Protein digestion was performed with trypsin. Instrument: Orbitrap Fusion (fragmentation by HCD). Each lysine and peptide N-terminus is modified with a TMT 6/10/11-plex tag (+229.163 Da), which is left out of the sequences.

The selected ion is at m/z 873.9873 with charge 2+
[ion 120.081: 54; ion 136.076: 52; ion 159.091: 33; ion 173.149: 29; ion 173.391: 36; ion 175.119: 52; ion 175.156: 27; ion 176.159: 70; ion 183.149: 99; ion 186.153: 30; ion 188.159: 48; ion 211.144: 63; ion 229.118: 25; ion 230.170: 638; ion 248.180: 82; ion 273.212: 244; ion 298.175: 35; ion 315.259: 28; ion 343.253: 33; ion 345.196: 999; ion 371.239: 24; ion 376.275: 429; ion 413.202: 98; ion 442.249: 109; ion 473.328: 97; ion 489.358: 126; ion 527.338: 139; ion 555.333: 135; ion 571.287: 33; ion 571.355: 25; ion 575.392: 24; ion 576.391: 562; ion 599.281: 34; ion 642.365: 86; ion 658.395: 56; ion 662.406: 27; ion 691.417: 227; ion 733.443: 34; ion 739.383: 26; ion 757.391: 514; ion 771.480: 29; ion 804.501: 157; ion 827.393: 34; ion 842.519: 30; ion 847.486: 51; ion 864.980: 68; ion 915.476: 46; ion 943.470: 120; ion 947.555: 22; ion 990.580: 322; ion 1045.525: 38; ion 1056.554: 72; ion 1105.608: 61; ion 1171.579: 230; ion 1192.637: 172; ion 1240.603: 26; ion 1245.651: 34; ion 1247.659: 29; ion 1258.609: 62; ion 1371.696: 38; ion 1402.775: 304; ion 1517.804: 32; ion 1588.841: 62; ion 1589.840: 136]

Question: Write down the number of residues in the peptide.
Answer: 11 residues in total.

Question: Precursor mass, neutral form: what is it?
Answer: 1745.960 Da, obtained as 2 × (m/z − 1.00728).

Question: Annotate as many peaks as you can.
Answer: y1 = 376.28, y2 = 489.36, y3 = 576.39, y4 = 691.42, y5 = 804.50, y6 = 990.58, y7 = 1105.61, y8 = 1192.64, y10 = 1402.78, b1 = 345.20, b2 = 442.25, b3 = 555.33, b4 = 642.37, b5 = 757.39, b6 = 943.47, b7 = 1056.55, b8 = 1171.58, b9 = 1258.61, b10 = 1371.70, b5-18 = 739.38, b9-18 = 1240.60, a3 = 527.34, a6 = 915.48, parent-18^2+ = 864.98, int PI-28 = 183.15, int PI = 211.14, int LD = 229.12, int PIS = 298.18, int PISD = 413.20, int PISDW = 599.28, Imm-W = 159.09, whole tag = 230.17

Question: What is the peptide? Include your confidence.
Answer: DPISDWLDSLK, probability 99%

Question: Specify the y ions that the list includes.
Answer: y1, y2, y3, y4, y5, y6, y7, y8 and y10.

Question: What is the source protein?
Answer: Cysteine--tRNA ligase, cytoplasmic (CysRS, Q7KN90), residues 184 to 194.